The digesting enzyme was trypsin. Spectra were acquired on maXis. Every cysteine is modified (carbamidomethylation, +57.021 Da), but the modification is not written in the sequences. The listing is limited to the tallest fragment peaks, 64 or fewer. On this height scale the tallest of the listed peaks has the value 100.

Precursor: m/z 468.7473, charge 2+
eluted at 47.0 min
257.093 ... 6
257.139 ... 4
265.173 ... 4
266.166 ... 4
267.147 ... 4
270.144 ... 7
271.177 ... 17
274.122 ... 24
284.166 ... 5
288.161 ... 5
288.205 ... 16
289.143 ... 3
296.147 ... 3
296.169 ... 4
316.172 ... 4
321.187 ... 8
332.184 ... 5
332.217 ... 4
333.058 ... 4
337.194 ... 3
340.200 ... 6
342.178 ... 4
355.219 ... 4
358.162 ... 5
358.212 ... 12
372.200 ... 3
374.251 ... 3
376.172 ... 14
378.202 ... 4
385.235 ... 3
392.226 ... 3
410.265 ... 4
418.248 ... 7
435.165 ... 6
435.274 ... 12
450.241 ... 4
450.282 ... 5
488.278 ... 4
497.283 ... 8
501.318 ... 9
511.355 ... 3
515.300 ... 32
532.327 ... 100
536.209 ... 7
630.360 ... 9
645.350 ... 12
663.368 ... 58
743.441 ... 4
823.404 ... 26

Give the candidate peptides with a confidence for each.
- LCMPFIR [99%]

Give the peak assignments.
288.205 y2 | 435.274 y3 | 532.327 y4 | 663.368 y5 | 332.184 y5++ | 823.404 y6 | 274.122 b2 | 271.177 y2-NH3 | 418.248 y3-NH3 | 515.300 y4-NH3 | 358.212 internal PFI | 376.172 internal MPF

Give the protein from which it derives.
leucine--tRNA ligase (LOC123425095, A0A8I6WY90), residues 1002 to 1008; the same sequence is also encoded elsewhere (other genes: 4).

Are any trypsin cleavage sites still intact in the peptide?
None present.

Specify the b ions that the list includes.
b2.

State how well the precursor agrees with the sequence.
That is an error of +8.5 ppm, since the calculated m/z is 468.7433.